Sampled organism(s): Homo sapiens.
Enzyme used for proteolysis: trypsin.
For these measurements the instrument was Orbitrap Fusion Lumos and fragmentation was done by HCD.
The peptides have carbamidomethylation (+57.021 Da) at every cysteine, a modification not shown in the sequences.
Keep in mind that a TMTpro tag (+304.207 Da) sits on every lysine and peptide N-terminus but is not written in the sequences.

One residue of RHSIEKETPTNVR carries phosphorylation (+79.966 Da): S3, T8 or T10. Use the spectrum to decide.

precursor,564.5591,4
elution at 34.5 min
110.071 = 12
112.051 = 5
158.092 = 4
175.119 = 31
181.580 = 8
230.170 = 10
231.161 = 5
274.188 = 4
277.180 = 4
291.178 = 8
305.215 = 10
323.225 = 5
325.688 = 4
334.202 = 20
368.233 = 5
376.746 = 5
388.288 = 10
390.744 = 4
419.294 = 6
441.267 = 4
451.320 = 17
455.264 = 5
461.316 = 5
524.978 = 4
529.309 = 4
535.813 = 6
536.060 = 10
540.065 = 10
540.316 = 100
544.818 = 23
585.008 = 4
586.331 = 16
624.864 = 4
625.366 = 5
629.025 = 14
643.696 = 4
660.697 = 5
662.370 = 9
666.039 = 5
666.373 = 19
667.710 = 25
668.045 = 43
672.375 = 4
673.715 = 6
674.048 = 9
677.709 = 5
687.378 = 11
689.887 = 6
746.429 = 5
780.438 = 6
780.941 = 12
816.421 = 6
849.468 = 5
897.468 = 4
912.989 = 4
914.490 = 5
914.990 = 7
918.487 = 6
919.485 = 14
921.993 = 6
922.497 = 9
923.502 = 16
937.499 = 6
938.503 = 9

ion(s): y_8²⁺ at 624.864, y_6 at 687.378 and y_7 at 816.421 | fits: S3 | does not fit: T8. Take y_5 at 586.331, y_6 at 687.378 and y_7 at 816.421: this evidence fits S3 and not T10. The modification is placed on S3, which gives RHS(ph)IEKETPTNVR.

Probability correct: 0.99
Marked peaks:
mz,ion
175.119,y_1
274.188,y_2
586.331,y_5
687.378,y_6
816.421,y_7
624.864,y_8²⁺
461.316,b_1
231.161,b_1²⁺
158.092,y_1-NH3
780.438,y_11-H3PO4²⁺
291.178,b_2-NH3²⁺
334.202,b_3-H3PO4²⁺
390.744,b_4-H3PO4²⁺
455.264,b_5-H3PO4²⁺
540.065,p-H3PO4⁴⁺
110.071,immonium H
305.215,whole tag
625.366,y_8²⁺ iso1